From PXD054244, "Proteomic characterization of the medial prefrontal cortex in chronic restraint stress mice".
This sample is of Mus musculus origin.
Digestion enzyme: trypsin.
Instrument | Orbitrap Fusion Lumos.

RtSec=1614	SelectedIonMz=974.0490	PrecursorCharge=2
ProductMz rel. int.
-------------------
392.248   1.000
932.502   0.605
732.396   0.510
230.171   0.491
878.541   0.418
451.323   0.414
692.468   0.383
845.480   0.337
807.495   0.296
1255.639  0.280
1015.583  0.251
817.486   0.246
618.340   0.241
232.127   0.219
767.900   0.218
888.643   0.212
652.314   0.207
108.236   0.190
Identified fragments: b1 = 392.248, b6 = 932.502, b4 = 732.396, y5 = 878.541, y1 = 451.323, y3 = 692.468, b5 = 845.480, y4 = 807.495, b9 = 1255.639, y6 = 1015.583, b3 = 618.340
Peptide candidates:
- (tmtpro)-SPENISHADQLK(tmtpro) - 99%
Modifications: a TMTpro tag on the N-terminus and a TMTpro tag on K12 | Chemical formula: C72[13C]14H141N19[15N]4O27 | Calculated mass: 1946.0718 Da | Error: +6.0 ppm | Bonds covered: 9 of 11 | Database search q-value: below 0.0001 | Protein match: Cyclin-dependent kinase-like 5 (Cdkl5, Q3UTQ8) | Position in protein: 761-772 | Species: Mus musculus | Precursor neutral mass: 1946.083 Da